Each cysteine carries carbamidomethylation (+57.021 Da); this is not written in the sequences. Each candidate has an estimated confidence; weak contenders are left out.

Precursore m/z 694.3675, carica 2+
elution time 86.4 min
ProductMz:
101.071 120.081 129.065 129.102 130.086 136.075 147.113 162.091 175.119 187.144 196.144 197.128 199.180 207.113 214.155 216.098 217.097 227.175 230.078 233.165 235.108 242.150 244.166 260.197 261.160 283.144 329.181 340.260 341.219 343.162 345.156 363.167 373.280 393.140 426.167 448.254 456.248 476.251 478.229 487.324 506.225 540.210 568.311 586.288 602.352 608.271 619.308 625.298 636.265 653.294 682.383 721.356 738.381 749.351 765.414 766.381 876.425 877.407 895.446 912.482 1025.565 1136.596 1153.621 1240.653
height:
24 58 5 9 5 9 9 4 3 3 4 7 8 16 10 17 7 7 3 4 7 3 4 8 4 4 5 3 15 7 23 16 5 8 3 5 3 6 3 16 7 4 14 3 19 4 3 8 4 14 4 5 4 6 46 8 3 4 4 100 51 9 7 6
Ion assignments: 147.11 y1 +K; 260.20 y2 +L; 373.28 y3 +L; 487.32 y4 +N; 602.35 y5 +D; 765.41 y6 +Y; 912.48 y7 +F; 1025.57 y8 +I; 1153.62 y9 +Q; 1240.65 y10 +S; 235.11 b2 +FS; 363.17 b3 +Q; 476.25 b4 +I; 129.10 y1-H2O; 130.09 y1-NH3; 1136.60 y9-NH3; 568.31 y9-H2O^2; 217.10 b2-H2O; 345.16 b3-H2O; 207.11 a2; 448.25 a4; 199.18 LL-CO internal; 214.16 QI-CO internal; 216.10 SQ internal; 227.18 LL internal; 230.08 DN internal; 233.17 IF-CO internal; 242.15 QI internal; 261.16 IF internal; 329.18 SQI internal; 341.22 NLL internal; 343.16 DNL internal; 393.14 YDN internal; 426.17 FYD internal; 456.25 DNLL internal; 506.23 YDNL internal; 540.21 FYDN internal; 101.07 Q immonium; 120.08 F immonium; 136.08 Y immonium
Assignment: FSQIFYDNLLK (confidence 0.99)
Chemical formula: C67H98N14O18
Calculated mass: 1386.7184 Da
Backbone bonds with an ion: 10 of 10
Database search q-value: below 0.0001
Source protein: Uncharacterized protein (KIW84_053867, A0A9D4WU43)
Protein positions: 192-202
Taxon: Pisum sativum
Residues whose order the peaks leave open: none

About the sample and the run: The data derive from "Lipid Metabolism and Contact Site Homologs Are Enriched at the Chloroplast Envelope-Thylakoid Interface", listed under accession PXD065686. Sample source (organism): Lathyrus oleraceus. The sample: material: chloroplast membrane fraction; extract: sucrose gradient membrane fraction, in-gel tryptic digest. Cleaved with trypsin. Acquired on Orbitrap Eclipse.